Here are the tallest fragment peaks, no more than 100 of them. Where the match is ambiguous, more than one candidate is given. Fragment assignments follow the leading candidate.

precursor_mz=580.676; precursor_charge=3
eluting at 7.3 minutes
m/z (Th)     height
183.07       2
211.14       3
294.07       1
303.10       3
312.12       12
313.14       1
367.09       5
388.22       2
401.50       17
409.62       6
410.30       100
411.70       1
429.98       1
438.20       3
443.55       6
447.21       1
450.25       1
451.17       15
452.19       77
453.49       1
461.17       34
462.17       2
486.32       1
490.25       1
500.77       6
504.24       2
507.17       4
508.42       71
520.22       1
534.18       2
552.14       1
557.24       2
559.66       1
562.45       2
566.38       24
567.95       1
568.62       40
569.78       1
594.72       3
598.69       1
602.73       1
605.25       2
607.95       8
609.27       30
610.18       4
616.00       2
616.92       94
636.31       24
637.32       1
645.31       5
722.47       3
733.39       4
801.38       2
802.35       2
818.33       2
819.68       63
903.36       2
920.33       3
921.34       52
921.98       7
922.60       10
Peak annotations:
* 451.17 = y1 +K[iTRAQ8plex]
* 508.42 = y2 +G
* 609.27 = y3 +T
* 722.47 = y4 +I
* 819.68 = y5 +P
* 504.24 = y7^2 +ST
* 568.62 = y8^2 +Q
* 733.39 = b5
* 921.34 = b7 +ST
* 566.38 = b9^2 +PI
* 616.92 = b10^2 +T
* 645.31 = b11^2 +G
* 500.77 = b8-H2O^2
* 607.95 = b10-H2O^2
* 636.31 = b11-H2O^2
* 401.50 = b6-H2O^2 or y5-H2O^2
* 410.30 = y5^2 or b6^2
* 461.17 = b7^2 or y6^2
* 610.18 = y3 isotope
Best match: [iTRAQ8plex]-ASAAQSTPITGK[iTRAQ8plex] (secure)
Formula: C61[13C]14H130N20[15N]2O24
Calculated mass: 1739.0039 Da
Intensity explained: 76%
Backbone bonds with an ion: 7 of 11
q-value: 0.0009
Species: Saccharomyces cerevisiae

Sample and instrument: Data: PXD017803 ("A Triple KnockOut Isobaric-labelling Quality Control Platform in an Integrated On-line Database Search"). Sample from Saccharomyces cerevisiae. enzyme=trypsin. How were the ions fragmented? By CID. Fragments were measured at unit resolution, so match them within 0.5 m/z.